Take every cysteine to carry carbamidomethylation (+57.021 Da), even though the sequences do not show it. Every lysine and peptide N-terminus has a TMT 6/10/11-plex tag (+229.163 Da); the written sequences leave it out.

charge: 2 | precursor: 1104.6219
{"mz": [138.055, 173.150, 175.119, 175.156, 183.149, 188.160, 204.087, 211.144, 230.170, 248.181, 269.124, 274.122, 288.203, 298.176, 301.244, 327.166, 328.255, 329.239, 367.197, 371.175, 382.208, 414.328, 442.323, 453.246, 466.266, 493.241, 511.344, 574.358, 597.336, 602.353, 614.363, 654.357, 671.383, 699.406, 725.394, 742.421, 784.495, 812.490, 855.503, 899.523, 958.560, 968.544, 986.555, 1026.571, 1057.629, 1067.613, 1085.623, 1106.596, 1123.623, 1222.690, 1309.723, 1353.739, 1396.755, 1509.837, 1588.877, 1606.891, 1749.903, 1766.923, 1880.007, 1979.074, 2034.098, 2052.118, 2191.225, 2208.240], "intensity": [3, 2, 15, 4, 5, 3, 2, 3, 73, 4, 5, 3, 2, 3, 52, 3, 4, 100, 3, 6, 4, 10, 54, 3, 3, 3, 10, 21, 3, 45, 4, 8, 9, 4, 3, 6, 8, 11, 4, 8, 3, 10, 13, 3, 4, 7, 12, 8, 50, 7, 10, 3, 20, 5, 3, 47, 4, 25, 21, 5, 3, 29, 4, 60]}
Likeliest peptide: VICPISSVPGNLAGPTQLR
Estimated confidence: 99%
Lower-ranked matches: none
Molecular formula: C94[13C]4H167N26[15N]O28S
Intensity explained: 90%
Backbone bonds with an ion: 15 of 18
Taxon: Homo sapiens
Residues whose order the peaks leave open: G10-N11, P15-Q17
Marked peaks: y1 175.119; int(PI-28) 183.149; int(PI) 211.144; cleaved tag 230.170; int(PGN) 269.124; int(IC) 274.122; y2 288.203; int(PIS) 298.176; a1 301.244; int(PTQ) 327.166; b1 329.239; int(ICP) 371.175; int(PGNL) 382.208; a2 414.328; b2 442.323; int(PGNLA) 453.246; a3 574.358; y5-17 597.336; b3 602.353; y5 614.363; y6-17 654.357; y6 671.383; b4 699.406; y7-17 725.394; y7 742.421; a5 784.495; b5 812.490; y8 855.503; b6 899.523; a7 958.560; b7-18 968.544; b7 986.555; y10 1026.571; a8 1057.629; b8-18 1067.613; b8 1085.623; y11-17 1106.596; y11 1123.623; y12 1222.690; y13 1309.723; b11 1353.739; y14 1396.755; y15 1509.837; y16-18 1588.877; y16 1606.891; y17-17 1749.903; y17 1766.923; y18 1880.007; parent 2208.240

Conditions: In terms of species, the sample is from Homo sapiens. Experimental condition: material: esophageal biopsy; multiplexed: Barrett's esophagus, paired adjacent normal and non-Barrett's control biopsies. The enzyme used for digestion was trypsin. The spectra were recorded on Q Exactive HF-X. The peak lists were processed by MaxQuant, which moves fragments of known charge to their 1+ m/z.